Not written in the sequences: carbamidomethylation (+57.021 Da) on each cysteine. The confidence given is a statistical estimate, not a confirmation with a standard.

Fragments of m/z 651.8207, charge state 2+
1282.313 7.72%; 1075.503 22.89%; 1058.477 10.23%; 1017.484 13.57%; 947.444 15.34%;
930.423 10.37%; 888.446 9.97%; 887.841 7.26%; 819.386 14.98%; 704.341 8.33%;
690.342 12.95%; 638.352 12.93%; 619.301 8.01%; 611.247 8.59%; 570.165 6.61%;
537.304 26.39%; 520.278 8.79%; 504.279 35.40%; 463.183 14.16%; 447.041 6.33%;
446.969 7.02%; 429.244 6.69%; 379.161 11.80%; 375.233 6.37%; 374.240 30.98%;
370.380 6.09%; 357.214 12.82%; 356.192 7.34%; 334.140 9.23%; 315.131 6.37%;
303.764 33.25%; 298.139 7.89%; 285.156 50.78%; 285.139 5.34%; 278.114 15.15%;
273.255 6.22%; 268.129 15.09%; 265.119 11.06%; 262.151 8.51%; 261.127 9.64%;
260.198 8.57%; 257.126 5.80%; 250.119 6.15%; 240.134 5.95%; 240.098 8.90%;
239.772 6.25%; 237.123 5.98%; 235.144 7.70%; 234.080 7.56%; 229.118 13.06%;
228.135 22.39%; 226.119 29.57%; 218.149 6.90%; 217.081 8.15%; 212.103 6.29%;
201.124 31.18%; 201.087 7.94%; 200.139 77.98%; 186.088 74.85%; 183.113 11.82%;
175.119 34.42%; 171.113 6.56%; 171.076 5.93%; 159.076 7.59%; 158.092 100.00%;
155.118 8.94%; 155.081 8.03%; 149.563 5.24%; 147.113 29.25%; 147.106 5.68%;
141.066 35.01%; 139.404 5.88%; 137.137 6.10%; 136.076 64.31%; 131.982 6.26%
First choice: NLQQEADELSR (confidence 0.99)
Elemental formula: C52H87N17O22
Precursor error: +4.4 ppm
Cleavages seen: 9 of 10
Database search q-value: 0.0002
Organism: Equus caballus
Measured neutral mass: 1301.627 Da
What each peak is: 158.092 is y1-NH3, 175.119 is y1, 200.139 is a2, 228.135 is b2, 262.151 is y2, 356.192 is b3, 375.233 is y3, 504.279 is y4, 619.301 is y5, 690.342 is y6, 819.386 is y7, 930.423 is y8-NH3, 947.444 is y8, 1058.477 is y9-NH3, 1075.503 is y9

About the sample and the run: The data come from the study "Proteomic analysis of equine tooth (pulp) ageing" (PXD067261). The specimen is from Equus caballus. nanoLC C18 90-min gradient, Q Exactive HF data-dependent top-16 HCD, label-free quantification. Sample details: material: dental pulp of cheek tooth; extract: guanidine hydrochloride extract. Proteins were subjected to digestion with trypsin. Mass spectrometer: Q Exactive HF.